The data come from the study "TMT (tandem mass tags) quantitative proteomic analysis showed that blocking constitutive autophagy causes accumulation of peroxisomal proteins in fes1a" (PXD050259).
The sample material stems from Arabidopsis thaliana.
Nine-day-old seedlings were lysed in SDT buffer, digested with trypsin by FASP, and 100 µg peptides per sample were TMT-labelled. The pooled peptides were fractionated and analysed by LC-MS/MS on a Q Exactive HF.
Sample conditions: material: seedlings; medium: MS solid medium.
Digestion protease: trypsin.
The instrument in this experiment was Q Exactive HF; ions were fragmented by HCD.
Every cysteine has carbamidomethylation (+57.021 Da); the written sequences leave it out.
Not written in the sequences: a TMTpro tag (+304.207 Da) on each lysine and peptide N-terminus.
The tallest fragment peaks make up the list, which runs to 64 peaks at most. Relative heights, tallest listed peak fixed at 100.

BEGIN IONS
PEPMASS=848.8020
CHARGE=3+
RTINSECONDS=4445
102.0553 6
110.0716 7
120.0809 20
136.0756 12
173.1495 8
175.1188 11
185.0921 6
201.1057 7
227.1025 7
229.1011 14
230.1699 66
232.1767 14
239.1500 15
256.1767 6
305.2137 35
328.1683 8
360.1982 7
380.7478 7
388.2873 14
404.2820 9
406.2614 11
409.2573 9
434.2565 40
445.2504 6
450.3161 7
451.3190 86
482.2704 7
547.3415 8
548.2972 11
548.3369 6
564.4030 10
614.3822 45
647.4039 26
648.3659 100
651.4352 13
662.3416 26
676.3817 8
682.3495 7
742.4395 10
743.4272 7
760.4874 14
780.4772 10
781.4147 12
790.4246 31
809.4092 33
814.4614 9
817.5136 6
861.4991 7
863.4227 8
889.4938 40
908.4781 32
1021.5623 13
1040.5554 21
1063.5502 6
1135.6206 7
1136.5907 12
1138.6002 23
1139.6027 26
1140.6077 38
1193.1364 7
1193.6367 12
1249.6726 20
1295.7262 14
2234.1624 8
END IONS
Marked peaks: 648.3659 -> y8++, 451.3190 -> y1, 614.3822 -> y2, 434.2565 -> b1, 305.2137 -> intact tag, 809.4092 -> b4, 908.4781 -> b5, 662.3416 -> b3, 1040.5554 -> y6, 1249.6726 -> b8, 120.0809 -> Imm-F, 1295.7262 -> y8, 1021.5623 -> b6, 136.0756 -> Imm-Y, 781.4147 -> a4, 406.2614 -> a1, 548.2972 -> b2, 814.4614 -> y4, 227.1025 -> int(PE), 482.2704 -> int(VRPE), 743.4272 -> y3, 102.0553 -> Imm-E, 256.1767 -> int(VR)
Top hit: ENNFVILDVRPEAEYK [confident]
Mods: only the fixed ones; Theoretical neutral mass: 2543.3881 Da; Precursor mass error: -1.5 ppm; Bonds covered: 12 of 15; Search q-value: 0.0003; Protein match: Rhodanese-like domain-containing protein 14, chloroplastic (At4g27700, Q94A65); Residues: 88-103; Species: Arabidopsis thaliana